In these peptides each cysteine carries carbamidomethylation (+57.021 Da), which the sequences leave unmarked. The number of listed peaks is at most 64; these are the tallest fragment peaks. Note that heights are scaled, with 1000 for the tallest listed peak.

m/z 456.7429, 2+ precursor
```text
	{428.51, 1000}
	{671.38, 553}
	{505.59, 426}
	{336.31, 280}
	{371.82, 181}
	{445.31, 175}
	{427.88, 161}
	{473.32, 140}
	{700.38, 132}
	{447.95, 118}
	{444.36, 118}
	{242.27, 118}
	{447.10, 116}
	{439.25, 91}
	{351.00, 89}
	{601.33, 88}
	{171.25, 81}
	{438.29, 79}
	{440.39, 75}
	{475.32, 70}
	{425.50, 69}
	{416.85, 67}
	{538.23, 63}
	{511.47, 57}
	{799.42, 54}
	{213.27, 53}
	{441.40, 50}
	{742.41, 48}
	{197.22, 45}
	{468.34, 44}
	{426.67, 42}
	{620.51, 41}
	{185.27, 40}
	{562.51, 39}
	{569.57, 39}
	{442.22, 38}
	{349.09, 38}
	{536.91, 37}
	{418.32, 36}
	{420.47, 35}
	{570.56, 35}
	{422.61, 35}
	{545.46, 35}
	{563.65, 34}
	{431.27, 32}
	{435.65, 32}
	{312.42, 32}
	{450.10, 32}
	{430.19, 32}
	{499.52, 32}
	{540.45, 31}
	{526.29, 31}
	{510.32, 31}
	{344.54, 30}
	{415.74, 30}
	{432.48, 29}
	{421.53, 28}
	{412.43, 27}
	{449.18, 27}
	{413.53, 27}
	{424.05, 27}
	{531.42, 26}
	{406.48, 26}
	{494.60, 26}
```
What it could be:
* LGAPEPSNK, 0.90
Molecular formula: C39H65N11O14; Precursor mass error: +0.0 ppm; Intensity explained: 29%; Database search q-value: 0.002; Neutral mass: 911.471 Da; Order not fixed by the main ion series: P4-E5, P6-K9
Peak labels: 171.25 = b2+; 242.27 = b3+; 336.31 = y6++; 371.82 = y7++; 445.31 = y4+; 447.95 = prec-H2O++; 468.34 = b5+; 671.38 = y6+; 742.41 = y7+; 799.42 = y8+

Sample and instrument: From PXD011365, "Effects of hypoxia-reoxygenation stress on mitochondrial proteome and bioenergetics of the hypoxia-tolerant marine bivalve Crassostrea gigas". The sample analysed here came from Magallana gigas. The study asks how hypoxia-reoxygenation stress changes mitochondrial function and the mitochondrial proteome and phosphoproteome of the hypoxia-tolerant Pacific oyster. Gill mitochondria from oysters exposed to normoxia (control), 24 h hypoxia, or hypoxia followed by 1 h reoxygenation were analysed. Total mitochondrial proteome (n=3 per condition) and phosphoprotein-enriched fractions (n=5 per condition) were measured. The sample: material: gill mitochondria; extract: phosphoprotein-enriched mitochondrial proteins. Proteins were cut into peptides with trypsin. Fragment m/z values are accurate only to about 0.5.